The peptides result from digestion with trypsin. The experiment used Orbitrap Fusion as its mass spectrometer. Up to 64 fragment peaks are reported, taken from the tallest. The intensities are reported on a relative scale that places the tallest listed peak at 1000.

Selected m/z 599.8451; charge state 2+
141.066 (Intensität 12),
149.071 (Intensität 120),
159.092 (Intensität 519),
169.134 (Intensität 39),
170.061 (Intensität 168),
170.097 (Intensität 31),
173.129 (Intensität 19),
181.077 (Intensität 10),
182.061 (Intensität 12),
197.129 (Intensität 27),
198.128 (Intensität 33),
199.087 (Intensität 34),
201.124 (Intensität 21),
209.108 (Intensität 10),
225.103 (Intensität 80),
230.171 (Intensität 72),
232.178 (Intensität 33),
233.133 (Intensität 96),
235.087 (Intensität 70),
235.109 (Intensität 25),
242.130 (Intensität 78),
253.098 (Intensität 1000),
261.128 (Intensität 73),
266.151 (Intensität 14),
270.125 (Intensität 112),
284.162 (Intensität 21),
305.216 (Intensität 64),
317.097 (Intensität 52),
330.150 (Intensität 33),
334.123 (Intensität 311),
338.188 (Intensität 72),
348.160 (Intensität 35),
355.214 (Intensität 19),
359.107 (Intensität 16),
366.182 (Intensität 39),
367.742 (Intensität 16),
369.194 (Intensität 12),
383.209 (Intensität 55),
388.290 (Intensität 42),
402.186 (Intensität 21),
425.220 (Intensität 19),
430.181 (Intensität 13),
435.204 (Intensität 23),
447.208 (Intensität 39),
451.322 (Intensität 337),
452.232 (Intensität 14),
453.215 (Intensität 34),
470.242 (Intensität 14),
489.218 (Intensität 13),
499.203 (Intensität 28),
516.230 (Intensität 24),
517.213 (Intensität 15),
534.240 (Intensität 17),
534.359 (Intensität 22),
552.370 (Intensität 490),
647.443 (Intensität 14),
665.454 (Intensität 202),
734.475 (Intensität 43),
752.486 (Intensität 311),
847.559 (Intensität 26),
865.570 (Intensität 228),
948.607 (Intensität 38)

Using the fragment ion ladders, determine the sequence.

For precursor m/z 599.8451 and charge 2+: neutral mass 1197.676 Da.

y ions in order from the C-terminus, measured from water plus a proton (19.018):
y1 451.322: +432.304 = K(+304.21)
y2 552.370: +101.048 = T
y3 665.454: +113.084 = L/I
y4 752.486: +87.032 = S
y5 865.570: +113.084 = L/I
Intact peptide (MH+) less the final y ion: 333.11 = a mass that would fit M(+15.99) + W

Take a proton (1.007) as the start and read the b series from the N-terminus:
b2 334.123: +333.116 = a mass that would fit M(+15.99) + W
b3 447.208: +113.085 = L/I
b4 534.240: +87.032 = S
From: last b ion; to: whole peptide (MH+ - H2O); difference: 646.43 = a gap, not read here

Reading, N- to C-terminus: (333.116 Da)LSLTK(tmtpro) (unresolved stretches are given as masses). Leu and Ile weigh the same, so both are written L.

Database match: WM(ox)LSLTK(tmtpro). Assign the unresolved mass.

333.116: WM(ox), 333.115 by calculation
Calculated mass 1197.675 Da; observed 1197.676 Da.

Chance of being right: 0.99
Matched peaks: 159.092 = immonium W; 173.129 = internal LS-CO; 201.124 = internal LS; 233.133 = internal M(ox)L-CO; 261.128 = internal M(ox)L; 270.125 = b2-CH4SO; 305.216 = intact tag; 330.150 = internal M(ox)LS-H2O; 334.123 = b2; 348.160 = internal M(ox)LS; 367.742 = y4-H2O^2+; 383.209 = b3-CH4SO; 447.208 = b3; 451.322 = y1; 470.242 = b4-CH4SO; 516.230 = b4-H2O; 534.240 = b4; 534.359 = y2-H2O; 552.370 = y2; 647.443 = y3-H2O; 665.454 = y3; 734.475 = y4-H2O; 752.486 = y4; 847.559 = y5-H2O; 865.570 = y5; 948.607 = y6-CH4SO